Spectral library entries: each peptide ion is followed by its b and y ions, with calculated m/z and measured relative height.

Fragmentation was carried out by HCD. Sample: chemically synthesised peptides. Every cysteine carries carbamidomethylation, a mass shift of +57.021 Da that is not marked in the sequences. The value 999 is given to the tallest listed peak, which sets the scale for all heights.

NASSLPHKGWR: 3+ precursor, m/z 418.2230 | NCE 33
175.119 / 243 [y1]
186.087 / 119 [b2]
273.661 / 23 [y4²⁺]
342.190 / 370 [y5²⁺]
361.198 / 15 [y2]
390.717 / 999 [y6²⁺]
418.220 / 684 [y3]
418.225 / 684 [b8²⁺]
447.259 / 82 [y7²⁺]
490.775 / 123 [y8²⁺]
534.291 / 182 [y9²⁺]
546.315 / 403 [y4]
569.809 / 56 [y10²⁺]
683.374 / 152 [y5]
780.426 / 587 [y6]
893.510 / 17 [y7]

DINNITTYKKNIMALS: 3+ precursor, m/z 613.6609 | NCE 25
106.050 / 148 [y1]
219.134 / 78 [y2]
229.118 / 216 [b2]
343.161 / 31 [b3]
457.204 / 49 [b4]
570.288 / 68 [b5]
584.823 / 20 [y10²⁺]
635.347 / 58 [y11²⁺]
671.336 / 13 [b6]
691.889 / 69 [y12²⁺]
748.911 / 122 [y13²⁺]
805.932 / 999 [y14²⁺]
810.924 / 80 [b14²⁺]
867.466 / 116 [b15²⁺]

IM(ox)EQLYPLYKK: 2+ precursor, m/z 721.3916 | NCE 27
147.113 / 118 [y1]
261.127 / 437 [b2]
275.208 / 239 [y2]
390.169 / 166 [b3]
438.271 / 169 [y3]
518.228 / 275 [b4]
551.355 / 43 [y4]
591.332 / 118 [y9²⁺]
631.312 / 186 [b5]
648.408 / 909 [y5]
664.850 / 615 [y10²⁺]
794.375 / 188 [b6]
811.471 / 534 [y6]
891.428 / 19 [b7]
924.555 / 325 [y7]
1004.512 / 57 [b8]
1052.614 / 236 [y8]
1167.575 / 75 [b9]
1181.656 / 999 [y9]
1328.692 / 48 [y10]

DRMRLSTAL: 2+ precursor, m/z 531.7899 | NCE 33
132.102 / 158 [y1]
203.139 / 116 [y2]
272.135 / 34 [b2]
280.142 / 42 [b4²⁺]
304.187 / 7 [y3]
336.684 / 16 [b5²⁺]
380.200 / 28 [b6²⁺]
396.226 / 9 [y7²⁺]
430.724 / 56 [b7²⁺]
466.243 / 99 [b8²⁺]
474.276 / 999 [y8²⁺]
559.277 / 18 [b4]
660.404 / 19 [y6]
791.444 / 77 [y7]

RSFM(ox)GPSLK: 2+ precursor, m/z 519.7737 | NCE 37
147.113 / 999 [y1]
244.140 / 43 [b2]
260.197 / 328 [y2]
269.626 / 170 [b4²⁺]
298.136 / 79 [b5²⁺]
346.663 / 10 [b6²⁺]
347.229 / 58 [y3]
390.179 / 65 [b7²⁺]
391.209 / 131 [b3]
444.282 / 107 [y4]
501.303 / 123 [y5]
538.244 / 272 [b4]
595.266 / 689 [b5]
648.339 / 16 [y6]
692.318 / 11 [b6]
779.350 / 584 [b7]
795.407 / 10 [y7]
882.439 / 24 [y8]
892.435 / 148 [b8]

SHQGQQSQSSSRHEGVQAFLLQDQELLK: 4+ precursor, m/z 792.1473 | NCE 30
147.113 / 224 [y1]
225.098 / 618 [b2]
260.197 / 98 [y2]
353.157 / 198 [b3]
373.281 / 107 [y3]
377.167 / 53 [b7²⁺]
493.779 / 51 [y8²⁺]
502.324 / 81 [y4]
538.237 / 57 [b5]
541.240 / 133 [b15³⁺]
574.263 / 76 [b16³⁺]
616.949 / 999 [b17³⁺]
630.382 / 194 [y5]
640.628 / 798 [b18³⁺]
666.295 / 49 [b6]
689.651 / 213 [b19³⁺]
718.325 / 162 [b13²⁺]
727.346 / 188 [b20³⁺]
753.327 / 62 [b7]
782.846 / 181 [b14²⁺]
811.357 / 222 [b15²⁺]
860.891 / 344 [b16²⁺]
873.468 / 574 [y7]
924.920 / 444 [b17²⁺]
938.477 / 80 [y25³⁺]
960.439 / 509 [b18²⁺]
969.464 / 77 [b26³⁺]
986.552 / 666 [y8]
1033.973 / 385 [b19²⁺]
1090.515 / 203 [b20²⁺]
1099.636 / 284 [y9]
1147.057 / 70 [b21²⁺]
1317.741 / 71 [y11]

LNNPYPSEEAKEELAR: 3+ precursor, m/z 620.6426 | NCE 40
175.119 / 999 [y1]
228.134 / 482 [b2]
246.156 / 99 [y2]
342.177 / 56 [b3]
359.240 / 129 [y3]
408.732 / 50 [y7²⁺]
488.283 / 236 [y4]
537.775 / 59 [y9²⁺]
581.291 / 252 [y10²⁺]
617.325 / 399 [y5]
629.817 / 627 [y11²⁺]
745.420 / 225 [y6]
751.344 / 59 [b13²⁺]
816.457 / 227 [y7]
945.500 / 201 [y8]
1161.575 / 233 [y10]
1258.627 / 502 [y11]

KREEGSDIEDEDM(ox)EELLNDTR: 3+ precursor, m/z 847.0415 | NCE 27
175.119 / 613 [y1]
276.167 / 999 [y2]
401.688 / 281 [b7²⁺]
505.237 / 759 [y4]
580.265 / 666 [b10²⁺]
618.321 / 823 [y5]
644.786 / 208 [b11²⁺]
702.300 / 714 [b12²⁺]
731.405 / 719 [y6]
775.817 / 265 [b13²⁺]
802.369 / 512 [b7]
840.339 / 326 [b14²⁺]
860.447 / 588 [y7]
904.860 / 470 [b15²⁺]
915.453 / 349 [b8]
961.402 / 295 [b16²⁺]
989.490 / 546 [y8]

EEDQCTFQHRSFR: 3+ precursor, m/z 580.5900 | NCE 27
175.119 / 36 [y1]
259.092 / 102 [b2]
283.164 / 30 [y4²⁺]
351.693 / 109 [y5²⁺]
415.723 / 180 [y6²⁺]
489.257 / 269 [y7²⁺]
539.781 / 534 [y8²⁺]
619.796 / 999 [y9²⁺]
683.825 / 330 [y10²⁺]
741.339 / 885 [y11²⁺]
805.860 / 131 [y12²⁺]

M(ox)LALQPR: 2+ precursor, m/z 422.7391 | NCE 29
175.119 / 130 [y1]
261.127 / 214 [b2]
272.172 / 270 [y2]
332.164 / 160 [b3]
400.230 / 128 [y3]
513.314 / 468 [y4]
584.352 / 999 [y5]
697.436 / 184 [y6]

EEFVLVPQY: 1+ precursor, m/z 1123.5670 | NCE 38
182.081 / 33 [y1]
259.092 / 843 [b2]
310.140 / 141 [y2]
406.161 / 999 [b3]
407.193 / 370 [y3]
505.229 / 210 [b4]
506.261 / 16 [y4]
618.313 / 18 [b5]

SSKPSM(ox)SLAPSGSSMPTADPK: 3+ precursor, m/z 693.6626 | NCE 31
147.113 / 79 [y1]
175.071 / 36 [b2]
244.166 / 999 [y2]
303.166 / 33 [b3]
314.669 / 24 [y6²⁺]
317.647 / 28 [b6²⁺]
359.193 / 38 [y3]
361.163 / 78 [b7²⁺]
417.705 / 20 [b8²⁺]
430.230 / 32 [y4]
531.277 / 27 [y5]
587.774 / 289 [y12²⁺]
623.293 / 31 [y13²⁺]
628.330 / 577 [y6]
634.286 / 46 [b6]
721.319 / 200 [b7]
759.371 / 116 [y7]
834.403 / 111 [b8]
846.403 / 124 [y8]
905.440 / 304 [b9]
933.435 / 104 [y9]
990.456 / 178 [y10]
1077.488 / 185 [y11]
1174.541 / 272 [y12]
1245.578 / 27 [y13]

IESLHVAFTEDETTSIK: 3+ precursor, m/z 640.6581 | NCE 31
147.113 / 336 [y1]
243.134 / 517 [b2]
260.197 / 82 [y2]
290.658 / 60 [b5²⁺]
330.166 / 54 [b3]
340.192 / 72 [b6²⁺]
347.229 / 336 [y3]
375.711 / 103 [b7²⁺]
448.277 / 216 [y4]
549.324 / 477 [y5]
580.309 / 336 [b5]
678.367 / 378 [y6]
679.377 / 334 [b6]
739.362 / 415 [y13²⁺]
750.414 / 515 [b7]
793.394 / 999 [y7]
839.420 / 323 [y15²⁺]
897.483 / 344 [b8]
903.941 / 370 [y16²⁺]
922.436 / 646 [y8]
998.531 / 97 [b9]
1023.484 / 598 [y9]
1170.552 / 236 [y10]
1241.590 / 461 [y11]
1242.600 / 192 [b11]
1340.658 / 75 [y12]

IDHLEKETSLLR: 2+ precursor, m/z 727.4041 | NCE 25
175.119 / 76 [y1]
229.118 / 20 [b2]
366.177 / 92 [b3]
479.261 / 111 [b4]
589.367 / 69 [y5]
608.304 / 148 [b5]
613.349 / 999 [y10²⁺]
670.862 / 149 [y11²⁺]
718.409 / 852 [y6]
736.399 / 37 [b6]
846.504 / 140 [y7]
865.441 / 22 [b7]
975.547 / 178 [y8]
1088.631 / 87 [y9]